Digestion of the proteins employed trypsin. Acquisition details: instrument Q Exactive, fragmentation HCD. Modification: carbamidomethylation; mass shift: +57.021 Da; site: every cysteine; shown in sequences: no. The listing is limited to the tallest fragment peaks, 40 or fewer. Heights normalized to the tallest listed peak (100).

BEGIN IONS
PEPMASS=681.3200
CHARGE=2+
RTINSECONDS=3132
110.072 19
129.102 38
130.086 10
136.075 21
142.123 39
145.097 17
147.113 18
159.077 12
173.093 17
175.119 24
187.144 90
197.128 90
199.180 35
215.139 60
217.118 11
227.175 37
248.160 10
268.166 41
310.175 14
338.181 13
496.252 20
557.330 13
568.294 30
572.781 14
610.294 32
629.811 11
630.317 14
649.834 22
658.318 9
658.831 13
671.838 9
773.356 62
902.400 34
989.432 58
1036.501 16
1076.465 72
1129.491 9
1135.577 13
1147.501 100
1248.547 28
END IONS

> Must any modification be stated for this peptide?
Negative.

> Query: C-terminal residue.
It is arginine (R).

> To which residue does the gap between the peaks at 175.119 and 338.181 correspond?
Observed difference: 163.062. Matching residue: tyrosine (Y). Residue mass: 163.063.

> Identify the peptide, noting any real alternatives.
ITASSEYNSAYR - 0.99

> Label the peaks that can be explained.
y1 = 175.119 | y2 = 338.181 | y4 = 496.252 | y5 = 610.294 | y6 = 773.356 | y7 = 902.400 | y8 = 989.432 | y9 = 1076.465 | y10 = 1147.501 | y11 = 1248.547 | b2 = 215.139 | y10-H2O = 1129.491 | b2-H2O = 197.128 | b3-H2O = 268.166 | a2 = 187.144 | internal TA-CO = 145.097 | internal AS = 159.077 | internal TA = 173.093 | imm. Y = 136.075

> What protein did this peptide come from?
Uncharacterized protein (NEMVEDRAFT_v1g247592, A7SV43), residues 507 to 518; it is shared, with other genes numbering 1.

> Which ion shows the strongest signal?
What appears at m/z 1147.501 is y10, namely the last 10 residues (ASSEYNSAYR), charge 1+.

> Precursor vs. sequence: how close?
That is an error of -0.3 ppm, since the calculated m/z is 681.3202.